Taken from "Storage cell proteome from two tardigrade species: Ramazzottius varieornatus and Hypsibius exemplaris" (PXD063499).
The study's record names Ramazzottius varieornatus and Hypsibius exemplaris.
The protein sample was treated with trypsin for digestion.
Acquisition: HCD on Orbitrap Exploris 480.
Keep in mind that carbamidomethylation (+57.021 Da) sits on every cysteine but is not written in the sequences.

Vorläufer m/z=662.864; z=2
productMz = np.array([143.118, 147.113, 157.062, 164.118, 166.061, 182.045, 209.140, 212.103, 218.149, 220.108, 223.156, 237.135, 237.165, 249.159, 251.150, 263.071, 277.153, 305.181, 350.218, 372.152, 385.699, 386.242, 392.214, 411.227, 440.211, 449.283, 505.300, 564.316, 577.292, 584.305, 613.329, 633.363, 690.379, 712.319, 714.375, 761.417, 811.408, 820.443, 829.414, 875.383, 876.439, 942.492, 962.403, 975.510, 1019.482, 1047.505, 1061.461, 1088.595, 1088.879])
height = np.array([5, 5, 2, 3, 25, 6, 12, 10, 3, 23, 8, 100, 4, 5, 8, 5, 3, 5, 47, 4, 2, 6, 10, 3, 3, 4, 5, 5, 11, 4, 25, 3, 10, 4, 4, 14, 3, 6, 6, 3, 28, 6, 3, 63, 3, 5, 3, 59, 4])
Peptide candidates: {"VHIVDAGGALSSAK": "firm, 99%"}
Molecular formula: C57H97N17O19; Monoisotopic mass: 1323.7147 Da; Intensity explained: 71%; Bonds covered: 12 of 13; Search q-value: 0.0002; From protein: CUB domain-containing protein (RvY_12762-1, A0A1D1VKL3); Residues: 113-126; Residues the ladder does not order: G8-A9
Fragment assignments: y1 = 147.113; y2 = 218.149; y3 = 305.181; y4 = 392.214; y5 = 505.300; y7 = 633.363; y8 = 690.379; y9 = 761.417; y10 = 876.439; y11 = 975.510; y12 = 1088.595; y13^2+ = 613.329; b2 = 237.135; b3 = 350.218; b4 = 449.283; b5 = 564.316; b9 = 820.443; a2 = 209.140; int(HI-CO) = 223.156; int(HI) = 251.150